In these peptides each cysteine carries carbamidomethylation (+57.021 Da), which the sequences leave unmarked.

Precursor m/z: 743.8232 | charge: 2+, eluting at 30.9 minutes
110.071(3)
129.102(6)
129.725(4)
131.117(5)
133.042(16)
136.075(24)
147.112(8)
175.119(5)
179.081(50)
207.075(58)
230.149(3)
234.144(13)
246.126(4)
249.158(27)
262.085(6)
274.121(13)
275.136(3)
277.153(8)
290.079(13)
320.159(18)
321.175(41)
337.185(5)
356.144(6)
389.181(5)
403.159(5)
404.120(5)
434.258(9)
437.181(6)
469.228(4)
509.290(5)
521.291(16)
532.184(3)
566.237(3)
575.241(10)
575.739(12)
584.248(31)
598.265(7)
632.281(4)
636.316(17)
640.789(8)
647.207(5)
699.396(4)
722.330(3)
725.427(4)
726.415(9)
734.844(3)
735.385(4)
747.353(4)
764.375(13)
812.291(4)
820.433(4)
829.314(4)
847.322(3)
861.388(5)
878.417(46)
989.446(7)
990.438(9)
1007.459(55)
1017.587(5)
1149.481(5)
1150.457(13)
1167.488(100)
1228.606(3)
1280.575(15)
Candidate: [+43.0058]-YICENQDSISSK
Posterior probability: 75%
Annotated peaks:
| m/z | ion |
|---|---|
| 129.102 | y1-H2O |
| 133.042 | imm. C(cam) |
| 136.075 | imm. Y |
| 147.112 | y1 |
| 179.081 | a1 |
| 207.075 | b1 |
| 234.144 | y2 |
| 246.126 | internal-IC-CO |
| 262.085 | internal-CE-CO |
| 274.121 | internal-IC |
| 290.079 | internal-CE |
| 320.159 | b2 |
| 321.175 | y3 |
| 404.120 | internal-CEN |
| 434.258 | y4 |
| 521.291 | y5 |
| 575.241 | y10-H2O^2+ |
| 575.739 | y10-NH3^2+ |
| 584.248 | y10^2+ |
| 632.281 | y11-NH3^2+ |
| 636.316 | y6 |
| 640.789 | y11^2+ |
| 747.353 | y7-NH3 |
| 764.375 | y7 |
| 861.388 | y8-NH3 |
| 878.417 | y8 |
| 989.446 | y9-H2O |
| 990.438 | y9-NH3 |
| 1007.459 | y9 |
| 1149.481 | y10-H2O |
| 1150.457 | y10-NH3 |
| 1167.488 | y10 |
| 1280.575 | y11 |

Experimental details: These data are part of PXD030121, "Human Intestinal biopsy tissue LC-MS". Material from Homo sapiens was analysed. Sample conditions: material: colon biopsy tissue; clinical group: severe ulcerative colitis; treatment: none (no infliximab history). The protease here was trypsin. Fragment spectra were generated by HCD and measured on Orbitrap Exploris 480.